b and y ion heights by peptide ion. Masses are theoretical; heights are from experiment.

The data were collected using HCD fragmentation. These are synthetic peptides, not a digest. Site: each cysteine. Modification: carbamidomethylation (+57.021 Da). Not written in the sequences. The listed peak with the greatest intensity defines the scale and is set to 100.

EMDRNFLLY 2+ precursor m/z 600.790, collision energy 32
182.081,49%(y1) 295.165,28%(y2) 397.169,7%(b6++) 532.218,3%(b4) 646.261,10%(b5) 793.330,57%(b6)
906.414,100%(b7) 940.489,6%(y7) 1019.498,35%(b8)

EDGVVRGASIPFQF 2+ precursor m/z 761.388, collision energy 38
166.086,32%(y1) 245.077,3%(b2) 294.145,50%(y2) 302.098,9%(b3) 401.167,10%(b4) 436.217,3%(b9++)
441.213,10%(y3) 500.235,3%(b5) 538.266,34%(y4) 541.285,1%(b11++) 651.350,1%(y5) 656.336,14%(b6)
784.395,8%(b8) 871.427,85%(b9) 984.511,100%(b10) 1022.542,3%(y9) 1081.564,3%(b11) 1121.610,4%(y10)
1228.632,20%(b12) 1277.700,1%(y12) 1356.691,1%(b13)

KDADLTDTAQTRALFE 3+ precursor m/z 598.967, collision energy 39
148.060,100%(y1) 244.129,18%(b2) 295.129,50%(y2) 315.166,15%(b3) 430.193,34%(b4) 543.277,28%(b5)
635.351,12%(y5) 644.325,14%(b6) 658.826,25%(b12++) 694.344,12%(b13++) 736.399,37%(y6) 759.352,25%(b7)
860.400,7%(b8) 864.457,40%(y7) 935.495,12%(y8)

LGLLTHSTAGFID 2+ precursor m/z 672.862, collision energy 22
134.045,3%(y1) 247.129,47%(y2) 284.197,5%(b3) 394.197,4%(y3) 397.281,3%(b4) 451.219,4%(y4)
476.267,6%(b10++) 522.256,3%(y5) 549.801,66%(b11++) 606.343,42%(b12++) 823.467,4%(b8) 894.504,8%(b9)
948.442,5%(y9) 951.526,14%(b10) 1061.526,4%(y10) 1098.594,100%(b11) 1211.678,2%(b12)

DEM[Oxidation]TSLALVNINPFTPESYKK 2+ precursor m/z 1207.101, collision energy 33
245.077,9%(b2) 275.208,8%(y2) 392.112,29%(b3) 438.271,5%(y3) 493.160,16%(b4) 525.303,13%(y4)
580.192,9%(b5) 654.346,3%(y5) 693.276,8%(b6) 751.398,100%(y6) 764.313,33%(b7) 852.446,23%(y7)
877.397,17%(b8) 976.466,9%(b9) 999.515,2%(y8) 1090.509,2%(b10) 1096.567,69%(y9) 1203.593,6%(b11)
1210.610,41%(y10) 1323.694,15%(y11) 1437.737,47%(y12) 1536.806,28%(y13) 1649.890,17%(y14) 1720.927,17%(y15)

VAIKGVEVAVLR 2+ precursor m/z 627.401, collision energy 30
171.113,15%(b2) 175.119,5%(y1) 284.197,8%(b3) 288.203,2%(y2) 387.271,2%(y3) 412.292,3%(b4)
434.269,1%(b9++) 458.309,6%(y4) 469.313,5%(b5) 485.806,53%(y9++) 542.348,27%(y10++) 557.377,9%(y5)
568.382,5%(b6) 577.866,17%(y11++) 686.420,19%(y6) 697.424,3%(b7) 785.488,12%(y7) 796.493,2%(b8)
842.509,100%(y8) 867.530,2%(b9) 966.598,1%(b10) 970.604,32%(y9) 1079.682,1%(b11) 1083.688,6%(y10)
1154.726,1%(y11)

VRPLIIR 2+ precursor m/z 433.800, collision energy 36
175.119,53%(y1) 233.660,1%(b4++) 256.177,23%(b2) 288.203,6%(y2) 290.202,1%(b5++) 306.216,15%(y5++)
353.230,1%(b3) 384.266,11%(y6++) 401.287,14%(y3) 466.314,22%(b4) 514.371,13%(y4) 579.398,30%(b5)
611.424,100%(y5) 692.482,5%(b6)

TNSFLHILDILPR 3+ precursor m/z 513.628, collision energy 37
136.589,1%(y2++) 175.119,18%(y1) 216.098,26%(b2) 272.172,39%(y2) 303.130,3%(b3) 385.256,25%(y3)
450.198,1%(b4) 488.801,35%(y8++) 498.340,85%(y4) 545.343,6%(y9++) 563.282,1%(b5) 613.367,57%(y5)
618.877,2%(y10++) 662.393,7%(y11++) 700.341,4%(b6) 719.414,3%(y12++) 726.451,100%(y6) 813.425,1%(b7)
839.535,74%(y7) 976.594,40%(y8) 1089.678,8%(y9)

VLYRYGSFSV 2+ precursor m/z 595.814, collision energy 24
118.086,19%(y1) 205.118,79%(y2) 213.160,45%(b2) 352.187,9%(y3) 376.223,2%(b3) 376.708,1%(b6++)
420.224,2%(b7++) 439.219,2%(y4) 489.738,4%(y8++) 493.758,10%(b8++) 496.240,3%(y5) 532.324,13%(b4)
537.274,36%(b9++) 546.280,7%(y9++) 659.304,7%(y6) 695.388,8%(b5) 752.409,10%(b6) 815.405,11%(y7)
839.441,26%(b7) 978.468,100%(y8) 986.509,90%(b8) 1073.542,35%(b9) 1091.552,15%(y9)

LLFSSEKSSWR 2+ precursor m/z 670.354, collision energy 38
175.119,78%(y1) 227.175,65%(b2) 361.198,14%(y2) 440.220,8%(y7++) 448.230,13%(y3) 483.736,33%(y8++)
535.262,56%(y4) 557.270,19%(y9++) 613.812,16%(y10++) 663.357,46%(y5) 792.400,30%(y6) 879.432,60%(y7)
966.464,100%(y8) 1113.532,97%(y9) 1226.616,18%(y10)